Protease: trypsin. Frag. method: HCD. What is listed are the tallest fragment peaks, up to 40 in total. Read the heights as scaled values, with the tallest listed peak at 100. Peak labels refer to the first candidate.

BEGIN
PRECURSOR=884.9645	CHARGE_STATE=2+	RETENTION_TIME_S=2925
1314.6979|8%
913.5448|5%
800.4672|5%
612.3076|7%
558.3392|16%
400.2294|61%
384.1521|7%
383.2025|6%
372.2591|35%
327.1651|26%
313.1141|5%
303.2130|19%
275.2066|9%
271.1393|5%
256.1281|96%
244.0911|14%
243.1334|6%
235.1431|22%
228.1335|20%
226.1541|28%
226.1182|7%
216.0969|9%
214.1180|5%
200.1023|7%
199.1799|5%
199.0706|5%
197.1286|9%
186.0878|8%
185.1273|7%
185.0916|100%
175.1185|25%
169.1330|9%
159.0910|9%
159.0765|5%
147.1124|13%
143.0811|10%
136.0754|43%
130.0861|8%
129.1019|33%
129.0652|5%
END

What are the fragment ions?
147.1124: y1+
275.2066: y2+
372.2591: y3+
558.3392: y4+
800.4672: y6+
913.5448: y7+
1314.6979: y11+
185.0916: b2+
256.1281: b3+
327.1651: b4+
129.1019: y1-H2O+
130.0861: y1-NH3+
228.1335: a3+
143.0811: internal AA
186.0878: internal NA
200.1023: internal AQ
214.1180: internal AAA
216.0969: internal QS
226.1541: internal PK
243.1334: internal EL
271.1393: internal AAQ
159.0910: immonium W

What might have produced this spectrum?
#1 [Acetyl]-AAAAQSNAELLEWPKK - very strong, 99%